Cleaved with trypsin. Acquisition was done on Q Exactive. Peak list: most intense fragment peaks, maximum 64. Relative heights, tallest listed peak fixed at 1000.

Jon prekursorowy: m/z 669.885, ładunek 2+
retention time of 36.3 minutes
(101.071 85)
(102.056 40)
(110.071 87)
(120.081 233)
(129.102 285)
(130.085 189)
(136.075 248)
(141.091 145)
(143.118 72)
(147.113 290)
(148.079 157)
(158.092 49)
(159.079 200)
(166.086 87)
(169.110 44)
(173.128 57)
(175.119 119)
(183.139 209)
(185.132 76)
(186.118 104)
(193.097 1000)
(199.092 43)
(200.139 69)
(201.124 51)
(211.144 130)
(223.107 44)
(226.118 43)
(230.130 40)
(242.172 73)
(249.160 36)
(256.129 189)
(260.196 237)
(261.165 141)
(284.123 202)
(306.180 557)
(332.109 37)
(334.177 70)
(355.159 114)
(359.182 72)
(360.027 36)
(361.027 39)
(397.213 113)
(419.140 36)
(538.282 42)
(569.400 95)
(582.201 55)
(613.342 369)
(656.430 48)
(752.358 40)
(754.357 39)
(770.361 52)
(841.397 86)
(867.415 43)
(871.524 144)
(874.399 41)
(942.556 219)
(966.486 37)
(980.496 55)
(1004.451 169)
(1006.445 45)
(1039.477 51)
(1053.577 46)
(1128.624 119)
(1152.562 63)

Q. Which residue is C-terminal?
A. Lysine (K).

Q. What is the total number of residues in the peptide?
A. The peptide is 12 residues long.

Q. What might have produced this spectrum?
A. LPE[+57.0215]ASQSPLVLK [90%]

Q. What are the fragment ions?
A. 101.071 = imm Q; 129.102 = y1-H2O; 130.085 = y1-NH3; 147.113 = y1; 211.144 = b2; 260.196 = y2; 355.159 = int. PE[+57.0215]A; 397.213 = b3; 569.400 = y5; 613.342 = y11(2+); 656.430 = y6; 752.358 = b7-H2O; 770.361 = b7; 867.415 = b8; 871.524 = y8; 942.556 = y9; 980.496 = b9; 1128.624 = y10

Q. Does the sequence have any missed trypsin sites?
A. Missed sites: 0.

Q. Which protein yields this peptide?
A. Metastasis-associated protein MTA1 (MTA1, Q13330), residues 516 to 527.

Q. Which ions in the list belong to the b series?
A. b2, b3, b7, b8 and b9.

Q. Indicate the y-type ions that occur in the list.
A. y1, y2, y5, y6, y8, y9, y10 and y11.